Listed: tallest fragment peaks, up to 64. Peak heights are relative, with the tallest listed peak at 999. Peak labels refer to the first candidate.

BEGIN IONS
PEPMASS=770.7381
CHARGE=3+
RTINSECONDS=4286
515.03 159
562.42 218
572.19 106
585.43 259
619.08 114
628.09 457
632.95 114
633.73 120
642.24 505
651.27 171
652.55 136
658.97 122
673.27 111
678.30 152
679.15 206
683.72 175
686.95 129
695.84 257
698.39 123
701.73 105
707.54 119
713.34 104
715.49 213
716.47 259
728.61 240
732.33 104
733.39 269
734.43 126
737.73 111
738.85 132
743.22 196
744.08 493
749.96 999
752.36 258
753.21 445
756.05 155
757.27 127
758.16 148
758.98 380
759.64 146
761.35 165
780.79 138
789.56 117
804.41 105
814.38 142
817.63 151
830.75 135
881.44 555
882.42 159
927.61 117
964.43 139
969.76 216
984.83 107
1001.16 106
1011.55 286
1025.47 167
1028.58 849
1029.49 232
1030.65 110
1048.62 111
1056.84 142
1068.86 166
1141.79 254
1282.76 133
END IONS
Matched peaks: 1028.58 (y8+); 881.44 (y7+); 642.24 (b11++); 628.09 (y10++); 585.43 (b10++); 1029.49 (y8+ 13C); 715.49 (b12++); 651.27 (y5+); 1068.86 (b18++); 882.42 (y7+ 13C); 830.75 (b14++); 1282.76 (b11+); 927.61 (b8+)
Candidate: VTIKKEDLELIM(+15.99)TEM(+15.99)EISR (prob. 0.99)
Mods: oxidation on M12 and oxidation on M15
Chemical formula: C98H172N24O35S2
Calculated monoisotopic mass: 2309.1858 Da
Precursor mass error: +2.9 ppm
Matched intensity: 29%
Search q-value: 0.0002
From protein: Huntingtin-interacting protein K (HYPK, Q9NX55)
Protein positions: 80-98

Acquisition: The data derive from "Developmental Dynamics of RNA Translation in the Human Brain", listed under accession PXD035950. The analysed material came from Homo sapiens. Conditions of this sample: material: neurons. Digestion protease: trypsin. Acquisition: CID on LTQ Orbitrap Velos. The fragment scans are low resolution (about ±0.5 m/z).